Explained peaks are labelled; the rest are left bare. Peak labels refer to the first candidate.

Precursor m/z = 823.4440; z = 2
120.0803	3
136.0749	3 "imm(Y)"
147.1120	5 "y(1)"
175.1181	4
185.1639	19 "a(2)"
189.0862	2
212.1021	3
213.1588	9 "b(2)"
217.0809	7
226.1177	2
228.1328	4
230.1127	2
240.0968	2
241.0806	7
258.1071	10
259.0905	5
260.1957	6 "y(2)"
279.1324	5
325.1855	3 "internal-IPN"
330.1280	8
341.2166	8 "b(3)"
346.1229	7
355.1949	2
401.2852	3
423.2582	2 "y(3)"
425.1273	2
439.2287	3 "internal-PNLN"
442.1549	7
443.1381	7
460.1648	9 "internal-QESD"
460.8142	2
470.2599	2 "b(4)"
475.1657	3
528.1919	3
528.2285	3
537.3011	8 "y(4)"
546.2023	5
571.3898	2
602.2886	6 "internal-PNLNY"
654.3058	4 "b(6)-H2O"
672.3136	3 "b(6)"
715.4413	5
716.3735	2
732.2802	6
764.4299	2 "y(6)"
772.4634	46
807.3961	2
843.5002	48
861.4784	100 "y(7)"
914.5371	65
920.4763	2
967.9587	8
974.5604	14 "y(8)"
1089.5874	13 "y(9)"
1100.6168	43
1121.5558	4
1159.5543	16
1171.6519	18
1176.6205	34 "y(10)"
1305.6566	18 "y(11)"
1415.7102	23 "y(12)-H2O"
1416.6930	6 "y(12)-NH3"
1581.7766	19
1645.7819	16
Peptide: LVQESDIPNLNYLK
ID confidence: 99%
Also possible: -
Elemental formula: C74H120N18O24 | Theoretical neutral mass: 1644.8723 Da | Error: +0.7 ppm | Explained intensity: 42% | Measured neutral mass: 1644.873 Da

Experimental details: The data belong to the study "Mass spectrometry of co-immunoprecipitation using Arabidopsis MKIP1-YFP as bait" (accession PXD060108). Sample species: Arabidopsis thaliana. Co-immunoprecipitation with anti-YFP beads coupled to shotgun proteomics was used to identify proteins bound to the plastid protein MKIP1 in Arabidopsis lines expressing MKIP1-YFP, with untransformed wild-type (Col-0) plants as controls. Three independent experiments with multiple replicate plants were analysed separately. Sample details: strain: Col-0; extract: anti-YFP co-immunoprecipitate. Peptides were generated by digestion with trypsin. Measurements were performed with Q Exactive as the instrument. Peaks come from MaxQuant's processed lists, in which most multiply charged fragments are given as 1+.